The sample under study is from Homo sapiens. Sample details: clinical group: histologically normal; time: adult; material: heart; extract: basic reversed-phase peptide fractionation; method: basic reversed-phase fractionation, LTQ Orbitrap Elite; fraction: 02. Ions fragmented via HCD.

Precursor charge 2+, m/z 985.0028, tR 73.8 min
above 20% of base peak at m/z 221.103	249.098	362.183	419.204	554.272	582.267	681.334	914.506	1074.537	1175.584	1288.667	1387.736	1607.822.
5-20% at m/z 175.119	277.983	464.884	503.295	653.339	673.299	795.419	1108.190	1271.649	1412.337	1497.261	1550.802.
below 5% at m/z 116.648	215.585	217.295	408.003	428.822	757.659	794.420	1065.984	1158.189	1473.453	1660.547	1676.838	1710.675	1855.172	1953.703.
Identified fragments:
175.119 y(1)
503.295 y(5)
914.506 y(9)
1074.537 y(10)
1175.584 y(11)
1288.667 y(12)
1387.736 y(13)
1550.802 y(14)
1607.822 y(15)
249.098 b(2)
362.183 b(3)
419.204 b(4)
582.267 b(5)
681.334 b(6)
794.420 b(7)
1271.649 y(12)-NH3
221.103 a(2)
554.272 a(5)
653.339 a(6)
Suggested sequence: [Gln->pyro-Glu]-QHLGYVLTC[Carbamidomethyl]PSNLGTGLR
Estimated confidence: 99%
Chemical formula: C86H137N25O26S
Calculated mass: 1967.9887 Da
Share of listed intensity explained: 87%
Cleavages seen: 10 of 17
Protein match: Creatine kinase M-type (CKM, P06732)
Precursor neutral mass: 1967.991 Da